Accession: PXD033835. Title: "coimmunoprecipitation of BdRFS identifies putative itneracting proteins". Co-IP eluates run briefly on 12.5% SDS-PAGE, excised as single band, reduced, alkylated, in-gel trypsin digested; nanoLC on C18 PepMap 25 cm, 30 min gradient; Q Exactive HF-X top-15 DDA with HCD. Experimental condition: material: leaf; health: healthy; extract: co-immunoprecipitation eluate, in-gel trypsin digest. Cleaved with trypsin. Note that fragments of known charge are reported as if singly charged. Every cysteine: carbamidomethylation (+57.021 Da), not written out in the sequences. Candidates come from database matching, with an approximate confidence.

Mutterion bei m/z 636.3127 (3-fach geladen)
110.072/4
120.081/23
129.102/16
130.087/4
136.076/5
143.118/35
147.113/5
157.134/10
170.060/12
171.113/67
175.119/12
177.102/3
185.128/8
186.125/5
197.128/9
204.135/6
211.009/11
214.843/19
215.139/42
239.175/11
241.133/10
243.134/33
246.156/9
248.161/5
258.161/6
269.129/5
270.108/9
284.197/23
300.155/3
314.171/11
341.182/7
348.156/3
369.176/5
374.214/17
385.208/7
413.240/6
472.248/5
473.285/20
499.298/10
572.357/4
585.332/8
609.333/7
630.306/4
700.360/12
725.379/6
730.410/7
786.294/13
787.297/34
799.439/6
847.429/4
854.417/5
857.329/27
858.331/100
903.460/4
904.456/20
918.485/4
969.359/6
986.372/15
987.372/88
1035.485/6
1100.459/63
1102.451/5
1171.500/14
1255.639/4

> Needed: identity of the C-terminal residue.
That is lysine (K).

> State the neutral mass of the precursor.
By the relation M = (m/z − 1.00728) × 3, M is 1905.916 Da.

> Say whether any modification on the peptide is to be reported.
No reportable modification.

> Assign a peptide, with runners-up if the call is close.
EITGKDVEMGFDLSHTK (confidence 99%)

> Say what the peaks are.
110.072 imm H | 120.081 imm F | 129.102 y1-H2O+ | 130.087 y1-NH3+ | 147.113 y1+ | 215.139 a2+ | 243.134 b2+ | 248.161 y2+ | 472.248 y4+ | 585.332 y5+ | 630.306 p-H2O+++ | 700.360 y6+ | 725.379 b7-H2O+ | 847.429 y7+ | 854.417 b8-H2O+ | 904.456 y8+ | 1035.485 y9+